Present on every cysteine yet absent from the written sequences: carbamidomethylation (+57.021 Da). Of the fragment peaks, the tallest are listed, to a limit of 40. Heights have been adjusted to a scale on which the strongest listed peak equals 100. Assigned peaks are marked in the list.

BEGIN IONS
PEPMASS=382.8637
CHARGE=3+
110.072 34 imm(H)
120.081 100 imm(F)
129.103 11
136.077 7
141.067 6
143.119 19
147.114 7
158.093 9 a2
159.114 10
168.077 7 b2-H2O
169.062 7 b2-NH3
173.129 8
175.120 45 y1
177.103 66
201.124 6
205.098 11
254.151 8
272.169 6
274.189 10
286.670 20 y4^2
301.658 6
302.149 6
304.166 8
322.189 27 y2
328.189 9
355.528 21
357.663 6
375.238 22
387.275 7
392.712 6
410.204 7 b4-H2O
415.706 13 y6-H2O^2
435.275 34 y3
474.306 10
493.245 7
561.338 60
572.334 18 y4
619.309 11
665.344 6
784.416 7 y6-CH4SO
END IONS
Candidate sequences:
1. QGIEM(+15.99)HLFR, almost certain
Calculated monoisotopic mass: 1145.5652 Da; Error: +3.6 ppm; Intensity explained: 48%; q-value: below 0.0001; Taxon: Homo sapiens; Neutral mass: 1145.569 Da

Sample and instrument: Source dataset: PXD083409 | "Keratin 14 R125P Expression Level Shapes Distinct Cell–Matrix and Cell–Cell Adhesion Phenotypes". The material is from Homo sapiens. The sample: material: integrin adhesion complexes from keratinocytes; time: 72 h culture; extract: DTBP-crosslinked integrin adhesion complex isolation, in-gel trypsin digestion. Cleaved with trypsin. Instrument used: Q Exactive HF.